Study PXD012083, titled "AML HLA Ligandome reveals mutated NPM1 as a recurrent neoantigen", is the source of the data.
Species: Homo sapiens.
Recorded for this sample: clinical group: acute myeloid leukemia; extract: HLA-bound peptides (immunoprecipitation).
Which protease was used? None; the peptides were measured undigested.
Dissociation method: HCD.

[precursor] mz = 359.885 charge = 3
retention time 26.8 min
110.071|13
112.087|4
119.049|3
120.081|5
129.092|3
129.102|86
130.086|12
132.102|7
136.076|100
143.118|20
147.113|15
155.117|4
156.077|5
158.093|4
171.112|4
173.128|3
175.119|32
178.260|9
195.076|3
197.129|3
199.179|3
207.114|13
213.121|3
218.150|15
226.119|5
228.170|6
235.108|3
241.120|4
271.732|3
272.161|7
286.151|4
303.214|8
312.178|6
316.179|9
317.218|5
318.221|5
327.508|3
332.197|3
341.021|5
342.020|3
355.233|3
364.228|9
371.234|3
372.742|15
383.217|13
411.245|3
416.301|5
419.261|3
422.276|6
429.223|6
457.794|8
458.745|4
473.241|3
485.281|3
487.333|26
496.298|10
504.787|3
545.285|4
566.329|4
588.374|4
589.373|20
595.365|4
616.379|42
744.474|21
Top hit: YAVKEAIKR
How sure: 0.99
Runners-up: none in contention
Modified residues: none; Elemental formula: C49H84N14O13; Theoretical neutral mass: 1076.6342 Da; Matched intensity: 48%; Cleavages seen: 8 of 8; Taxon: Homo sapiens; Precursor neutral mass: 1076.633 Da
Peak annotations: 112.087 (imm R-NH3), 136.076 (imm Y), 143.118 (int. AV-CO), 158.093 (y1-NH3), 171.112 (int. AV), 175.119 (y1), 207.114 (a2), 228.170 (int. VK), 235.108 (b2), 303.214 (y2), 364.228 (y6-NH3++), 372.742 (y6++), 416.301 (y3), 422.276 (y7++), 457.794 (y8++), 487.333 (y4), 616.379 (y5), 744.474 (y6)